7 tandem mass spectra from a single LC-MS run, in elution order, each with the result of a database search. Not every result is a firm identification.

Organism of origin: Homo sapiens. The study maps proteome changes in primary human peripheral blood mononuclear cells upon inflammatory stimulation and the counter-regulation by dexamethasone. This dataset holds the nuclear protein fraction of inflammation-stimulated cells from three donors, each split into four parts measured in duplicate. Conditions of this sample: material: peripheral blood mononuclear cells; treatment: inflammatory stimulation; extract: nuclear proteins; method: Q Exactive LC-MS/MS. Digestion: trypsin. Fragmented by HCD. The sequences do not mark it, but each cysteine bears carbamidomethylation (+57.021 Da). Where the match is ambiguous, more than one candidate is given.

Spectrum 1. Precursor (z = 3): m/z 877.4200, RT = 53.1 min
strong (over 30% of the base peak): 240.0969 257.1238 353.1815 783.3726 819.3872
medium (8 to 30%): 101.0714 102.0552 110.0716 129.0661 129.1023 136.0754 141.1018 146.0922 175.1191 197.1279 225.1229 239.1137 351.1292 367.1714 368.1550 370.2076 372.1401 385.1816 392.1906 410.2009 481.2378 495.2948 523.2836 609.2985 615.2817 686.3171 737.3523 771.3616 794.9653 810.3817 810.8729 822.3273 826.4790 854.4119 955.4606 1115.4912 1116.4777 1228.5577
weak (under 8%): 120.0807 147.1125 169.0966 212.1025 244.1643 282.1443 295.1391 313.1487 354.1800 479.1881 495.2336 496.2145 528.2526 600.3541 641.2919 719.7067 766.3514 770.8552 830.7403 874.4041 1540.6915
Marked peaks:
- y1+, 175.1191
- y4+, 528.2526
- y5+, 615.2817
- y6+, 686.3171
- y7+, 783.3726
- y7++, 392.1906
- y8+, 854.4119
- y9+, 955.4606
- y10+, 1115.4912
- y11+, 1228.5577
- y14+, 1540.6915
- y14++, 770.8552
- y15++, 819.3872
- b2+, 225.1229
- b3+, 353.1815
- b4+, 481.2378
- b5+, 609.2985
- b6+, 737.3523
- y7-NH3+, 766.3514
- y15-H2O++, 810.3817
- y15-NH3++, 810.8729
- y16-H2O++, 874.4041
- a2+, 197.1279
- internal AP-CO, 141.1018
- internal AP, 169.0966
- internal QQ, 257.1238
- internal PPS, 282.1443
- internal PSQ-H2O, 295.1391
- internal PSQ, 313.1487
- internal LQQ, 370.2076
- internal QQQ, 385.1816
- internal QPPS, 410.2009
- internal PPSQL, 523.2836
- imm(Q), 101.0714
- imm(E), 102.0552
- imm(H), 110.0716
Match: [Gln->pyro-Glu]-QLQQQQQQPPSQLCTAPASSHER
P(correct): 99%
PTMs: cyclisation to pyroglutamate on the N-terminus
Precursor error: +3.0 ppm
Matched intensity: 68%
Residues whose order the peaks leave open: Q1-L2, P10-Q12, S20-E22

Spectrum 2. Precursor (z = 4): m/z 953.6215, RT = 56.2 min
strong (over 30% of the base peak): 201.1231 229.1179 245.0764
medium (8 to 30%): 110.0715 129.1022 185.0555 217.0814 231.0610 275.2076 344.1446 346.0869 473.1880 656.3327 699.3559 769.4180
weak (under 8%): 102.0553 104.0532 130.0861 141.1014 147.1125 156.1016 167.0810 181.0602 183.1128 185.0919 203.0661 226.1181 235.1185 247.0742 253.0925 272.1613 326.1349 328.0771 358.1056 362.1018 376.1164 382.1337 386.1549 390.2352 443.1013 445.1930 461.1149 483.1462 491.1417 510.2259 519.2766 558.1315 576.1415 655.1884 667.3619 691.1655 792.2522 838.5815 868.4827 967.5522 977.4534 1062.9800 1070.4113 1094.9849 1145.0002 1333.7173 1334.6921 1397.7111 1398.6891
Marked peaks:
- y1+, 147.1125
- y2+, 275.2076
- y3+, 390.2352
- y4+, 519.2766
- y5+, 656.3327
- y6+, 769.4180
- y7+, 868.4827
- y8+, 967.5522
- y12+, 1397.7111
- y12++, 699.3559
- y19++, 1094.9849
- b2+, 229.1179
- b3+, 344.1446
- b4+, 473.1880
- y1-H2O+, 129.1022
- y1-NH3+, 130.0861
- y12-CH4SO+, 1333.7173
- y12-CH4SO++, 667.3619
- y19-CH4SO++, 1062.9800
- b3-H2O+, 326.1349
- a2+, 201.1231
- a4+, 445.1930
- internal DD-CO, 203.0661
- internal DE-CO, 217.0814
- internal DD, 231.0610
- internal HP, 235.1185
- internal DE, 245.0764
- internal MD, 247.0742
- internal DH, 253.0925
- internal DDD, 346.0869
- internal DEM-H2O, 358.1056
- internal MDD, 362.1018
- internal DEM, 376.1164
- internal HED, 382.1337
- internal DDDD, 461.1149
- internal DHDD, 483.1462
- internal DEMD, 491.1417
- internal HEDK, 510.2259
- imm(E), 102.0553
- imm(M), 104.0532
- imm(H), 110.0715
Match: DLDEMDDDDDDDDVGDHDDDHPGM[Oxidation]EVVLHEDKK
P(correct): 90%
PTMs: oxidation on M24
Precursor error: +0.7 ppm
Matched intensity: 83%
Residues whose order the peaks leave open: D1-L2, M5-V14, G15-H21, P22-E25

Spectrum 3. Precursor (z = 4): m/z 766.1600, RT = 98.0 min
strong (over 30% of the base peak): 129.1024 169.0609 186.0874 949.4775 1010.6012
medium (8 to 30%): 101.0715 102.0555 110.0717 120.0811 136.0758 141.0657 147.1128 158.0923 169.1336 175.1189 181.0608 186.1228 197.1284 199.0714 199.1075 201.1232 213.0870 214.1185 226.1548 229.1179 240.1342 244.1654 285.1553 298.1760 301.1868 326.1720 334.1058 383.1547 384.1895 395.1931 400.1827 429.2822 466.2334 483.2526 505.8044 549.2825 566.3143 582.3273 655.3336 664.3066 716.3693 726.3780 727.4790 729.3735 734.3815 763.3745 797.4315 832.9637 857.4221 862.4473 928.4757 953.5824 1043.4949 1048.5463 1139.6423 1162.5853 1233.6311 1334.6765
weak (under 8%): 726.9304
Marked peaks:
- y1+, 147.1128
- y2+, 244.1654
- y3+, 301.1868
- y4+, 429.2822
- y7+, 727.4790
- y9+, 953.5824
- y10+, 1010.6012
- y10++, 505.8044
- y11+, 1139.6423
- y14++, 726.9304
- y16++, 832.9637
- y23+++, 797.4315
- b2+, 186.0874
- b3+, 285.1553
- b4+, 400.1827
- y1-H2O+, 129.1024
- y2-H2O+, 226.1548
- b2-NH3+, 169.0609
- b4-NH3+, 383.1547
- a2+, 158.0923
- internal PDL, 326.1720
- internal TNAP, 384.1895
- internal PDLSLE, 655.3336
- imm(E), 102.0555
Match: ANVDISAPKVDTNAPDLSLEGPEGKLKGPK with an M+1 precursor
P(correct): 70%
Other possibilities: ANVDISAPKVDTN[Deamidated]APDLSLEGPEGKLKGPK - 15%
The 1 Da shift has two readings: isotope or deamidation.

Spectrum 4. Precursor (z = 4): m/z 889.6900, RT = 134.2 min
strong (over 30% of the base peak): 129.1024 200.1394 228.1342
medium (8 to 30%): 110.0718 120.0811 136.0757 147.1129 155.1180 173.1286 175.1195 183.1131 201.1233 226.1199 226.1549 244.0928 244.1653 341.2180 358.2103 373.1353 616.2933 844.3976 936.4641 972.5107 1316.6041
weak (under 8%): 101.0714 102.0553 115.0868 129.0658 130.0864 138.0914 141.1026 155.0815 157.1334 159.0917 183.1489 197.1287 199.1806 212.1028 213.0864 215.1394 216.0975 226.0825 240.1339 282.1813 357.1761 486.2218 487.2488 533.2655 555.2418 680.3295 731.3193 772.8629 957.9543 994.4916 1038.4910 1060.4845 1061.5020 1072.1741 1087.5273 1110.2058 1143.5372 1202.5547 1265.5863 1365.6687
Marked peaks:
- y1+, 147.1129
- y2+, 244.1653
- y3+, 358.2103
- y4+, 487.2488
- y5+, 616.2933
- y6+, 731.3193
- y7+, 844.3976
- y9+, 1087.5273
- y10+, 1202.5547
- y11+, 1316.6041
- y16++, 957.9543
- y19++, 1143.5372
- y27+++, 1072.1741
- b2+, 228.1342
- b3+, 341.2180
- y1-H2O+, 129.1024
- y1-NH3+, 130.0864
- y2-H2O+, 226.1549
- a2+, 200.1394
- internal LS-CO, 173.1286
- internal LS-H2O, 183.1131
- internal LS, 201.1233
- internal NP, 212.1028
- internal NE-CO, 216.0975
- internal NE-H2O, 226.0825
- internal NE, 244.0928
- internal INE, 357.1761
- internal NEE, 373.1353
- internal INEE, 486.2218
- imm(E), 102.0553
Match: NLINEELSLKDELEKNENLNDDKLDEENPK with an M+1 precursor
P(correct): 85%
PTMs: none
Matched intensity: 66%
Residues whose order the peaks leave open: N1-L2, N4-D11, E12-E14, K15-L19, D22-K23

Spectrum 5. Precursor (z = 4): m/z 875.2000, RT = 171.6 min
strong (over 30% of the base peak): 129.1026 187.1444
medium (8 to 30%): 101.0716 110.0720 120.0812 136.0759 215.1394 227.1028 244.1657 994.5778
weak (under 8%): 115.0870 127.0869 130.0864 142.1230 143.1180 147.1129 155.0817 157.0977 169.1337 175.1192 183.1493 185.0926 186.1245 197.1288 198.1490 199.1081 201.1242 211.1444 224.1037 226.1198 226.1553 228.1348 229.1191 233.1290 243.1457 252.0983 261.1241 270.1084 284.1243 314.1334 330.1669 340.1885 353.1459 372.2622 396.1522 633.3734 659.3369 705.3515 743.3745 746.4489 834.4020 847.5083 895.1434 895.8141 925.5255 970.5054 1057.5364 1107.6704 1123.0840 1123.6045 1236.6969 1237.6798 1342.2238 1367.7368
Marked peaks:
- y1+, 147.1129
- y2+, 244.1657
- y3+, 372.2622
- y5+, 633.3734
- y6+, 746.4489
- y7+, 847.5083
- y8+, 994.5778
- y9+, 1107.6704
- y10+, 1236.6969
- y11+, 1367.7368
- y16++, 925.5255
- y19++, 1123.0840
- y23++, 1342.2238
- y23+++, 895.1434
- b2+, 215.1394
- b3+, 330.1669
- y1-H2O+, 129.1026
- y1-NH3+, 130.0864
- y2-H2O+, 226.1553
- b2-H2O+, 197.1288
- a2+, 187.1444
- internal GP-CO, 127.0869
- internal GP, 155.0817
- internal PL-CO, 183.1493
- internal GK, 186.1245
- internal PE-CO, 199.1081
- internal LS, 201.1242
- internal PL, 211.1444
- internal PE, 227.1028
- internal LD, 229.1191
- internal NK, 243.1457
- internal DGP, 270.1084
- internal GPE, 284.1243
- internal PES, 314.1334
- internal PLE, 340.1885
- internal HEE, 396.1522
- imm(H), 110.0720
- imm(F), 120.0812
Match: TLDGPESNPLEVHEEPLSGKMEIFTLFNKPK with an M+1 precursor
P(correct): 90%
PTMs: none
Matched intensity: 74%
Residues whose order the peaks leave open: T1-L2, G4-N8, P9-V12, H13-E15, P16-K20, F27-N28

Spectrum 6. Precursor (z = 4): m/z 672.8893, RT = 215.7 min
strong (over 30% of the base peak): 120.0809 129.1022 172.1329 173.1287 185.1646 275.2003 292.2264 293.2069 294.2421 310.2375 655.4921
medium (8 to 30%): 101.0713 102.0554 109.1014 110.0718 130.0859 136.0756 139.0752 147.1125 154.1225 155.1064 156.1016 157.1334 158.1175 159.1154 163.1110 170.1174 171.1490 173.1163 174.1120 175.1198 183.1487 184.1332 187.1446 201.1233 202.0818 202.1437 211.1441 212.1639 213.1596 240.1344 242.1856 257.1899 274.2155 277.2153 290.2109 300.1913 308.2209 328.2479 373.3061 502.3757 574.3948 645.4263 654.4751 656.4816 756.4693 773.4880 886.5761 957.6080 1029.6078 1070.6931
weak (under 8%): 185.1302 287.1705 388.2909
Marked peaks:
- y1+, 147.1125
- y3+, 388.2909
- y5+, 574.3948
- y6+, 645.4263
- y7+, 773.4880
- y8+, 886.5761
- y9+, 957.6080
- y10+, 1070.6931
- b2+, 213.1596
- b3+, 300.1913
- y1-H2O+, 129.1022
- y1-NH3+, 130.0859
- a2+, 185.1646
- imm(Q), 101.0713
- imm(E), 102.0554
- imm(F), 120.0809
Match: VISLEKLKDFGECVIALQASVIKK
P(correct): 90%
PTMs: only the fixed ones
Precursor error: -0.5 ppm
Matched intensity: 28%
Residues whose order the peaks leave open: V1-I2, L4-V14, S20-V21, I22-K23

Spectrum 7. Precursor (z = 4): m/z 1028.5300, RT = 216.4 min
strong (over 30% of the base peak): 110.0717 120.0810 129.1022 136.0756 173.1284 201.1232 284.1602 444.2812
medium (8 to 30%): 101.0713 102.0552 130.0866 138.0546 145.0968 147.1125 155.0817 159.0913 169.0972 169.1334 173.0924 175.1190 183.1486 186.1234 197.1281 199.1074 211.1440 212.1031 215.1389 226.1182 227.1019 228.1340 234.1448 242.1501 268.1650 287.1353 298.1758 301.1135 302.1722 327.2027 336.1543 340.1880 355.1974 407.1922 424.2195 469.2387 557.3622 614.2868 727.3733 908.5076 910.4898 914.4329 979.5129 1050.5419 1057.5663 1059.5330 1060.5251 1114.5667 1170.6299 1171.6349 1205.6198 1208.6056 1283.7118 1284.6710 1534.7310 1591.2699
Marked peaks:
- y1+, 147.1125
- y2+, 234.1448
- y4+, 444.2812
- y5+, 557.3622
- y8+, 910.4898
- y9+, 1057.5663
- y10+, 1170.6299
- y11+, 1283.7118
- y20++, 1114.5667
- b2+, 201.1232
- b3+, 302.1722
- y1-H2O+, 129.1022
- y1-NH3+, 130.0866
- b3-H2O+, 284.1602
- b4-H2O+, 355.1974
- b5-H2O+, 469.2387
- a2+, 173.1284
- internal TA-CO, 145.0968
- internal TA-H2O, 155.0817
- internal TA, 173.0924
- internal LP-CO, 183.1486
- internal GK, 186.1234
- internal LT-H2O, 197.1281
- internal PE-CO, 199.1074
- internal LP, 211.1440
- internal NP, 212.1031
- internal LT, 215.1389
- internal PE, 227.1019
- internal TAN, 287.1353
- internal PLS, 298.1758
- internal PEL, 340.1880
- imm(E), 102.0552
- imm(H), 110.0717
- imm(F), 120.0810
- y10+ isotope, 1171.6349
Match: SLTANPELIDRLACLSEEGN[Deamidated]EIESGKIIFSEHLPLSK
P(correct): 75%
Other possibilities: SLTANPELIDRLACLSEEGNEIESGKIIFSEHLPLSK with an M+1 precursor - 10%